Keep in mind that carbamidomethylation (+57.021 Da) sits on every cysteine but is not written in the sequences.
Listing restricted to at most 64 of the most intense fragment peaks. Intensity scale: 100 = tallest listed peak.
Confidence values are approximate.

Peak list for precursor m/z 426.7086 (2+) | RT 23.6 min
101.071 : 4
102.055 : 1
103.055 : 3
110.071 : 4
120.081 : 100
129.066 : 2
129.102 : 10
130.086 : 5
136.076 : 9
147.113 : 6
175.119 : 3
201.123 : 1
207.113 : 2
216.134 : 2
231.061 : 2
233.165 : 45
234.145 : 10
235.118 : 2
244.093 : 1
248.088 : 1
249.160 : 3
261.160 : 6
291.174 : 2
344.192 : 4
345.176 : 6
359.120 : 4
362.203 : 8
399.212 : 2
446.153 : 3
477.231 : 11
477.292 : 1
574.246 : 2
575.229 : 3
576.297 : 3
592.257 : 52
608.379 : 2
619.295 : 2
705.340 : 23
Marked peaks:
- 147.113: y1 +K
- 234.145: y2 +S
- 362.203: y3 +Q
- 477.231: y4 +D
- 592.257: y5 +D
- 705.340: y6 +L
- 261.160: b2 +FL
- 129.102: y1-H2O
- 130.086: y1-NH3
- 216.134: y2-H2O
- 344.192: y3-H2O
- 345.176: y3-NH3
- 574.246: y5-H2O
- 575.229: y5-NH3
- 233.165: a2
- 231.061: int DD
- 244.093: int DQ
- 359.120: int DDQ
- 446.153: int DDQS
- 101.071: immonium Q
- 120.081: immonium F
Possible identities: {"FLDDQSK": "99%"}
Modified residues: none | Molecular formula: C37H57N9O14 | Monoisotopic mass: 851.4025 Da | Precursor error: +0.2 ppm | Bonds covered: 6 of 6 | From protein: Heat shock protein 90, putative (BN1205_014980, A0A0F7UMP6) | Taxon: Toxoplasma gondii | Observed mass: 851.403 Da

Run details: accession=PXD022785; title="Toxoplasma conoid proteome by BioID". The sample was obtained from Toxoplasma gondii RH. About 2 billion tachyzoites given 150 µM biotin for 24 h, lysed in RIPA, streptavidin magnetic bead enrichment, on-bead trypsin digestion, C18 desalting; nano-UPLC C18 30-min gradient, Q Exactive DDA top-20 HCD, positive mode. The sample: strain: RH Δku80 TATi; material: tachyzoites; treatment: biotin; dose: 150 µM; time: 24 h; medium: ED1 medium in human foreskin fibroblasts; extract: streptavidin pulldown. Digestion: trypsin. What were the spectra measured on? Q Exactive.